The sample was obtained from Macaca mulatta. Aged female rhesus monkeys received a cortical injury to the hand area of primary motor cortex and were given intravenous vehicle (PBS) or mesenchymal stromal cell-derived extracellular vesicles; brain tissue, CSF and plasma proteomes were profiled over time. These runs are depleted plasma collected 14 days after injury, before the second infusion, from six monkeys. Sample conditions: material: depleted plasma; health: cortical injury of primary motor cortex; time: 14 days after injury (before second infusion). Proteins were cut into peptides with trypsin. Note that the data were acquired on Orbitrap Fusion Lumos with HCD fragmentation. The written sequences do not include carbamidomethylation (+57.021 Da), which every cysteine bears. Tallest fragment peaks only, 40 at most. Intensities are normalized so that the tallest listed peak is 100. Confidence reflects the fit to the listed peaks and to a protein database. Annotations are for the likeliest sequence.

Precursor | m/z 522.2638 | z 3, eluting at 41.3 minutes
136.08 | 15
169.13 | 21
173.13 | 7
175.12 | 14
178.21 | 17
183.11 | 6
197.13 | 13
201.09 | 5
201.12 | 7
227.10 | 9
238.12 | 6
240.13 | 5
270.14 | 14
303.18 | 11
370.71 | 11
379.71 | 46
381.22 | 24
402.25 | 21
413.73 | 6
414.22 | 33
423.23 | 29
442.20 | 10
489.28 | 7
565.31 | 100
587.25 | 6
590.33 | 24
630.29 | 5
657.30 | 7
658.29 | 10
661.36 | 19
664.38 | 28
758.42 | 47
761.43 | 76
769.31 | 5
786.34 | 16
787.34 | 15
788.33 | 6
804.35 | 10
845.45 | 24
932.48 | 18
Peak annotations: 175.12 -> y1, 303.18 -> y2, 402.25 -> y3, 565.31 -> y4, 664.38 -> y5, 761.43 -> y6, 381.22 -> y6++, 238.12 -> b3++, 804.35 -> b6, 240.13 -> b2-NH3, 587.25 -> b4-NH3, 657.30 -> b5-H2O, 658.29 -> b5-NH3, 786.34 -> b6-H2O, 442.20 -> b7-H2O++, 169.13 -> PV-CO internal, 197.13 -> PV internal, 201.09 -> EA internal, 227.10 -> EP internal, 136.08 -> Y immonium
Match: QKW[+31.9898]EAEPVYVQR 0.90
Chemical formula: C70H105N19O22
Calculated mass: 1563.7682 Da
Precursor error: +0.9 ppm
Cleavages seen: 7 of 11
Observed mass: 1563.770 Da